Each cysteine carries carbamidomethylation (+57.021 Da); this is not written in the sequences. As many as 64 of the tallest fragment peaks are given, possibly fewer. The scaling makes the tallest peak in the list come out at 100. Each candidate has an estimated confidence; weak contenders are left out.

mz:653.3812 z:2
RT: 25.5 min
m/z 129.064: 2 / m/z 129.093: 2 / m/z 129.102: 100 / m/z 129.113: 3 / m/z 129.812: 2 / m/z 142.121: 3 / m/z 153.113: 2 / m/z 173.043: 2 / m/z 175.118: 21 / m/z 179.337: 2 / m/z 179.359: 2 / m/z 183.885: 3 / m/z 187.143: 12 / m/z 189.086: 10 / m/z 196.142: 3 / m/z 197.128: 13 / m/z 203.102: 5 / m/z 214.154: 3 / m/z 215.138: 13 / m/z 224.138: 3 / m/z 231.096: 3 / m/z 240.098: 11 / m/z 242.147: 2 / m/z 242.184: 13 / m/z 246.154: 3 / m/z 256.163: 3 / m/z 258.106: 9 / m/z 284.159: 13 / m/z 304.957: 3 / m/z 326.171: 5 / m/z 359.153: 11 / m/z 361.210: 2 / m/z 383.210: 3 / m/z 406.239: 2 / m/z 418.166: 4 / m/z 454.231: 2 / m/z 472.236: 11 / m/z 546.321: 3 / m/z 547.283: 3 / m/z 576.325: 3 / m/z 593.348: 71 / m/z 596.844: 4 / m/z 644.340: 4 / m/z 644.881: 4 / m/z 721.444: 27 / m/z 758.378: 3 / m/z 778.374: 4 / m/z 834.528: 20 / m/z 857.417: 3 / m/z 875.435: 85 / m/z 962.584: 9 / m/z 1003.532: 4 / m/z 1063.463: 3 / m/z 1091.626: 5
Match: LTEQLKPLHAR
Estimated confidence: confident
Molecular formula: C58H100N18O16
Monoisotopic mass: 1304.7565 Da
Protein's organism: Mus musculus
Order taken from the database: P7-L8
Fragment matches: 129.113 -> Imm-R; 175.118 -> y1; 187.143 -> a2; 197.128 -> b2-H2O; 203.102 -> TE-CO internal; 214.154 -> QL-CO internal; 215.138 -> b2; 231.096 -> TE internal; 240.098 -> EQ-H2O internal; 242.147 -> QL internal; 242.184 -> LK internal; 246.154 -> y2; 258.106 -> EQ internal; 326.171 -> b3-H2O; 359.153 -> TEQ internal; 383.210 -> y3; 454.231 -> b4-H2O; 472.236 -> b4; 546.321 -> y9++; 576.325 -> y5-NH3; 593.348 -> y5; 596.844 -> y10++; 721.444 -> y6; 834.528 -> y7; 962.584 -> y8; 1091.626 -> y9

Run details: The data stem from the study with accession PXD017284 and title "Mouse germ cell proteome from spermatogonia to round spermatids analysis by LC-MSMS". The sample was sourced from Mus musculus. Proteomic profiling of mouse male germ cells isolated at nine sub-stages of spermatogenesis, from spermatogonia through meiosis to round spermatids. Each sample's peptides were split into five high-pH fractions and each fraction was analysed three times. The sample: material: male germ cells; fraction: fraction 5. enzyme=trypsin. The fragmentation method was HCD, and the measurements were made on Q Exactive HF.